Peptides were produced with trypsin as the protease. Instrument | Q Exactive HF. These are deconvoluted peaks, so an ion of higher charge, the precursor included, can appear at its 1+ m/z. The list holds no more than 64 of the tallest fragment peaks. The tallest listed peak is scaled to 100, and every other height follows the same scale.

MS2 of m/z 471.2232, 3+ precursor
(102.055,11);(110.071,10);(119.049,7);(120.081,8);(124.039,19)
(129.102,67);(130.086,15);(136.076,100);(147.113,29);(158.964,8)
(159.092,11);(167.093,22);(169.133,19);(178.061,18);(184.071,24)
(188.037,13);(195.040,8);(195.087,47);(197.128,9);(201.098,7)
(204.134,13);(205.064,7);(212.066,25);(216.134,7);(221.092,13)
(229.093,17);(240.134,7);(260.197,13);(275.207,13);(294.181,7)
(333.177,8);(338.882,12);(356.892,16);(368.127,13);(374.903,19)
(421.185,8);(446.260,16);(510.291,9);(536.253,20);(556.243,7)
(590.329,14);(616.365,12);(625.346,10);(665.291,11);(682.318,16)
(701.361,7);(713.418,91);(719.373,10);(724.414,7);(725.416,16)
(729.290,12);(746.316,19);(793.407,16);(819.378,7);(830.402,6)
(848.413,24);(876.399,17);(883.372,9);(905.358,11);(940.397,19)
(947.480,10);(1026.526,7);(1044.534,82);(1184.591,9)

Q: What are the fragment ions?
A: y1 (147.113), y2 (275.207), y4 (590.329), y5 (719.373), y6 (848.413), y7 (947.480), y8 (1044.534), b2 (221.092), b3 (368.127), y1-H2O (129.102), y1-NH3 (130.086), y5-H2O (701.361), y6-H2O (830.402), y8-H2O (1026.526), y10-CH4SO (1184.591), immonium E (102.055), immonium Y (136.076), immonium W (159.092)

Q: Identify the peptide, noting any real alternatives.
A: YGM(ox)PVEEWEKK (firm)

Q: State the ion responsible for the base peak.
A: m/z: 136.076 | Ion: immonium Y | Description: the immonium ion of tyrosine

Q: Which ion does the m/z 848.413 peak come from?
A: The signal at m/z 848.413 corresponds to y6, namely the last 6 residues (EEWEKK), charge 1+.

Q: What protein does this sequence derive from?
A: 7,8-dihydro-6-hydroxymethylpterin dimethyltransferase (NCAV_1734, A0A2K5ATD6), residues 506 to 516.

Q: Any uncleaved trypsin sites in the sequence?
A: 1 (after K10).